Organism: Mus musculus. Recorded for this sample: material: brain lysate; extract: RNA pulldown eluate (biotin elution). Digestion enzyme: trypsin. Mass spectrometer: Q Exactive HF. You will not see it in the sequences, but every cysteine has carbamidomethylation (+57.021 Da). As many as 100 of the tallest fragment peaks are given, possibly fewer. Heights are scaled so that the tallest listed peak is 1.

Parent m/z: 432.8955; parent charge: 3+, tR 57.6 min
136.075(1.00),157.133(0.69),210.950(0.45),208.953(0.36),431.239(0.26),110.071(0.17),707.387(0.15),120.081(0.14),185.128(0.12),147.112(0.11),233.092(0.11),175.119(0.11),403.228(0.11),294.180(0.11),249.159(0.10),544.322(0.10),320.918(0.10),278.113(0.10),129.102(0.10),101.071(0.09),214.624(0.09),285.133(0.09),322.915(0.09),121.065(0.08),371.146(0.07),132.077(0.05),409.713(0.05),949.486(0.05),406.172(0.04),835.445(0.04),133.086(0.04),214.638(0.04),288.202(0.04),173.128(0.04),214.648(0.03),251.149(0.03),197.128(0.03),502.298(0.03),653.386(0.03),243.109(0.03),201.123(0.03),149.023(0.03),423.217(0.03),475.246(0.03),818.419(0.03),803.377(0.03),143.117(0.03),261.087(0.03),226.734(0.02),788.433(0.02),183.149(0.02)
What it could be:
1) ALYNQYIHFK	99%
Modified residues: none; Formula: C63H89N15O15; Intensity explained: 61%; Observed mass: 1295.665 Da; Order not fixed by the main ion series: A1-L2
Interpreted peaks:
y1 147.112
y2 294.180
y3 431.239
y4 544.322
y5 707.387
y6 835.445
y7 949.486
y7++ 475.246
b2 185.128
y1-H2O 129.102
y6-NH3 818.419
y6-NH3++ 409.713
a2 157.133
internal-NQ 243.109
internal-IH 251.149
internal-YN 278.113
internal-HF 285.133
internal-YNQ 406.172
imm(Q) 101.071
imm(H) 110.071
imm(F) 120.081
imm(Y) 136.075